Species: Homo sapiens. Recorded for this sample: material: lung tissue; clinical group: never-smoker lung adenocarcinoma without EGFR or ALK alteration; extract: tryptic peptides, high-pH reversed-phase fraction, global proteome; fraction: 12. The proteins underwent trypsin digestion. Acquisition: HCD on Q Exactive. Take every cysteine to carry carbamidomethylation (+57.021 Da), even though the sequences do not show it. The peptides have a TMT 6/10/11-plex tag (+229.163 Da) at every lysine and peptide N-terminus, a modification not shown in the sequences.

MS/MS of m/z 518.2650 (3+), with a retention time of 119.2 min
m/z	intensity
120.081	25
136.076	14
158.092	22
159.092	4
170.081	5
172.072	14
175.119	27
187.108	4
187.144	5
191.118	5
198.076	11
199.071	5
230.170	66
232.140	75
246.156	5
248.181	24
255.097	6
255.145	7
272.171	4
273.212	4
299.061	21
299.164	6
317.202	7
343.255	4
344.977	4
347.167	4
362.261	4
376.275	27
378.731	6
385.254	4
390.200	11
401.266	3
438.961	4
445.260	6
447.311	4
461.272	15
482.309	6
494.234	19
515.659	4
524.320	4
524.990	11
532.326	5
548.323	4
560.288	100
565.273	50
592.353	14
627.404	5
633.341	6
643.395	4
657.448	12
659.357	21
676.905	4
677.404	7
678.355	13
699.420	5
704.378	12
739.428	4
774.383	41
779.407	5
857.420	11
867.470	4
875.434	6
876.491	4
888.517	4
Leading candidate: SAGDVDTLAFDGR [secure]
Modified residues: only the fixed ones
Chemical formula: C63[13C]4H106N17[15N]O24
Mass error: -0.0 ppm
Intensity explained: 59%
Backbone bonds with an ion: 11 of 12
Order not shown by the fragments: A2-G3
Assignments:
b4: 560.288
y2: 232.140
intact tag: 230.170
y5: 565.273
b6: 774.383
y1: 175.119
imm. F: 120.081
y1-NH3: 158.092
b5: 659.357
y4: 494.234
y6: 678.355
b7-H2O: 857.420
b1: 317.202
b3: 445.260
b7: 875.434
y7: 779.407
y3: 347.167